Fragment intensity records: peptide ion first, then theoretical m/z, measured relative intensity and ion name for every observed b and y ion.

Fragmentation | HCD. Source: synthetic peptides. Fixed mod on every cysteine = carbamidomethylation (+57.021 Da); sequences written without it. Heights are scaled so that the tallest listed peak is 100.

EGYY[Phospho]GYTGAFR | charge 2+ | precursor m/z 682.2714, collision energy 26
[771.378 100] <y(7)>;
[589.239 85] <y(9)++>;
[551.294 79] <y(5)>;
[450.246 66] <y(4)>;
[1014.408 56] <y(8)>;
[714.357 29] <y(6)>;
[322.187 22] <y(2)>;
[617.750 14] <y(10)++>;
[175.119 11] <y(1)>;
[393.224 10] <y(3)>;
[187.071 6] <b(2)>;
[350.135 6] <b(3)>;
[507.708 5] <y(8)++>;
[593.164 5] <b(4)>;
[1177.471 4] <y(9)>;
[650.186 1] <b(5)>;
[813.249 1] <b(6)>

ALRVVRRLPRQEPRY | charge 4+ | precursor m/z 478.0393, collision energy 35
[182.081 100] <y(1)>;
[435.235 88] <y(3)>;
[492.307 75] <b(12)+++>;
[406.607 25] <b(10)+++>;
[449.293 25] <b(11)+++>;
[348.237 12] <b(6)++>;
[529.791 12] <y(8)++>

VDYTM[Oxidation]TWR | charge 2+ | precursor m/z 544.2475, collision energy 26
[873.392 100] <y(6)>;
[988.419 81] <y(7)>;
[710.329 76] <y(5)>;
[215.103 54] <b(2)>;
[437.200 51] <y(6)++>;
[609.281 46] <y(4)>;
[462.246 21] <y(3)>;
[175.119 11] <y(1)>;
[361.198 11] <y(2)>;
[378.166 8] <b(3)>;
[355.668 6] <y(5)++>;
[479.214 3] <b(4)>;
[494.713 3] <y(7)++>

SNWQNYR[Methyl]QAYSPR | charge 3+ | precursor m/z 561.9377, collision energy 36
[741.865 100] <y(11)++>;
[648.826 88] <y(10)++>;
[584.797 83] <y(9)++>;
[202.082 25] <b(2)>;
[721.363 24] <y(6)>;
[527.775 23] <y(8)++>;
[593.304 22] <y(5)>;
[522.267 20] <y(4)>;
[175.119 14] <y(1)>;
[359.204 12] <y(3)>;
[272.172 11] <y(2)>;
[388.162 9] <b(3)>;
[446.243 8] <y(7)++>

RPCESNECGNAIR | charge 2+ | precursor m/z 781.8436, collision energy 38
[175.119 100] <y(1)>;
[1406.579 56] <y(12)>;
[873.352 39] <b(7)>;
[690.335 36] <y(6)>;
[1309.526 36] <y(11)>;
[1020.453 33] <y(9)>;
[1275.484 28] <b(11)>;
[1090.404 25] <b(9)>;
[1204.447 22] <b(10)>;
[1388.568 22] <b(12)>;
[638.246 19] <b(11)++>;
[744.309 19] <b(6)>;
[1149.495 19] <y(10)>;
[288.203 17] <y(2)>;
[543.234 17] <b(4)>;
[703.793 17] <y(12)++>;
[530.305 11] <y(5)>;
[933.421 11] <y(8)>;
[1033.383 11] <b(8)>;
[254.161 8] <b(2)>

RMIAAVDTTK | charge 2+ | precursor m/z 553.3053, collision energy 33
[757.403 100] <b(7)>;
[147.113 40] <y(1)>;
[543.307 37] <b(5)>;
[248.160 29] <y(2)>;
[642.376 28] <b(6)>;
[349.208 24] <y(3)>;
[858.450 22] <b(8)>;
[959.498 15] <b(9)>;
[472.270 10] <b(4)>;
[464.235 9] <y(4)>;
[401.233 4] <b(3)>;
[288.149 3] <b(2)>;
[563.304 3] <y(5)>;
[705.378 3] <y(7)>;
[949.502 3] <y(9)>;
[321.691 2] <b(6)++>;
[634.341 2] <y(6)>;
[818.462 2] <y(8)>;
[272.157 1] <b(5)++>

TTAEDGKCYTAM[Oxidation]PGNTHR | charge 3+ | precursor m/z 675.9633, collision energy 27
[681.343 100] <y(6)>;
[912.394 39] <y(16)++>;
[341.175 28] <y(6)++>;
[203.103 20] <b(2)>;
[876.875 19] <y(15)++>;
[812.354 14] <y(14)++>;
[828.378 14] <y(7)>;
[414.693 9] <y(7)++>;
[754.840 9] <y(13)++>;
[673.274 7] <b(12)++>;
[899.415 6] <y(8)>;
[1198.505 6] <b(11)>;
[175.119 5] <y(1)>;
[518.209 5] <b(5)>;
[564.237 5] <b(10)++>;
[584.290 5] <y(5)>;
[1345.540 4] <b(12)>;
[403.182 3] <b(4)>;
[450.211 3] <y(8)++>;
[599.756 3] <b(11)++>;
[962.917 3] <y(17)++>;
[1000.463 3] <y(9)>;
[274.140 2] <b(3)>;
[413.226 2] <y(3)>;
[513.714 2] <b(9)++>;
[527.268 2] <y(4)>;
[863.356 2] <b(8)>;
[1026.420 2] <b(9)>;
[1127.467 2] <b(10)>;
[1323.557 2] <y(11)>